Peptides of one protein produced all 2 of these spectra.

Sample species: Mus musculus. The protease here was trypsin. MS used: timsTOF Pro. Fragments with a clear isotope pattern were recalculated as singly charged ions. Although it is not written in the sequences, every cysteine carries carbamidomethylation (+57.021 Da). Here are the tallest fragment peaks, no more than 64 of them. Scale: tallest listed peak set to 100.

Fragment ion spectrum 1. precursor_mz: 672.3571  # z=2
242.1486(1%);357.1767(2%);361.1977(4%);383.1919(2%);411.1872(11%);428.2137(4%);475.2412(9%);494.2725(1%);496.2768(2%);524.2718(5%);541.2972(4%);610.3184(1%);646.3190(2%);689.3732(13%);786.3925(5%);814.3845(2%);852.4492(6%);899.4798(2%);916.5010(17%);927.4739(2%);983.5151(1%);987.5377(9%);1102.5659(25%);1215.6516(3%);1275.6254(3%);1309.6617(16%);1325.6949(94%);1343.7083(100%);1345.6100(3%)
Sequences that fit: {"QLDALNK[hydroxyisobutyryl]NWR": "high"}
Annotation: 242.1486 b(2), 357.1767 b(3), 361.1977 y(2), 411.1872 b(4)-NH3, 428.2137 b(4), 475.2412 y(3), 494.2725 y(7) 2+, 524.2718 b(5)-NH3, 541.2972 b(5), 689.3732 y(4), 786.3925 y(5)-NH3, 852.4492 b(7)-NH3, 899.4798 y(6)-NH3, 916.5010 y(6), 983.5151 b(8), 987.5377 y(7), 1102.5659 y(8), 1215.6516 y(9), 1343.7083 parent

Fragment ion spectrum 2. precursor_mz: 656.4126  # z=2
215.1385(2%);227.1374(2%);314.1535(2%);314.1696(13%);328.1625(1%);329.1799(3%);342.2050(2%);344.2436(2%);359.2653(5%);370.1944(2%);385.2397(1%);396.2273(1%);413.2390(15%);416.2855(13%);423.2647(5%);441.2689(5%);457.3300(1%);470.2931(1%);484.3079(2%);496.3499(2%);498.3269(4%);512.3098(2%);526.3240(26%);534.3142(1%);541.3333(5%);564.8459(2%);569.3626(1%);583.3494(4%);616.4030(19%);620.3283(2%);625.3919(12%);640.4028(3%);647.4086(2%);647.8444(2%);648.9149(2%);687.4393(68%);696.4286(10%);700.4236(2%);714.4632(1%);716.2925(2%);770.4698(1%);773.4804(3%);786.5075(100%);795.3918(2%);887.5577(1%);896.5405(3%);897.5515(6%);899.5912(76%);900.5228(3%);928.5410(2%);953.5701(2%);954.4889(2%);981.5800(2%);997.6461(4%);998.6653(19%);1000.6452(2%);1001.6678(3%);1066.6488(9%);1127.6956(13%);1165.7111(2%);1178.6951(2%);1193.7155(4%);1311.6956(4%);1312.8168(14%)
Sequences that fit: {"ALEVLVAK[Lactyl]GLVK": "high"}
Annotation: 314.1696 b(3), 329.1799 int(AK[Lactyl]G), 342.2050 int(LEV), 359.2653 y(3), 385.2397 y(7)-NH3 2+, 413.2390 b(4), 416.2855 y(4), 441.2689 int(EVLV), 470.2931 int(K[Lactyl]GLV), 498.3269 a(5), 526.3240 b(5), 616.4030 y(5), 625.3919 b(6), 647.4086 parent-H2O 2+, 687.4393 y(6), 696.4286 b(7), 786.5075 y(7), 896.5405 b(8), 899.5912 y(8), 953.5701 b(9), 998.6653 y(9), 1066.6488 b(10), 1127.6956 y(10), 1165.7111 b(11)

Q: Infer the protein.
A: Aldo-keto reductase family 1 member A1 (Akr1a1, Q9JII6).

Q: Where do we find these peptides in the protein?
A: ALEVLVAKGLVK (146-157), QLDALNKNWR (288-297).

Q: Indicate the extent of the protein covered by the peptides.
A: 22 of 325 residues covered (7%).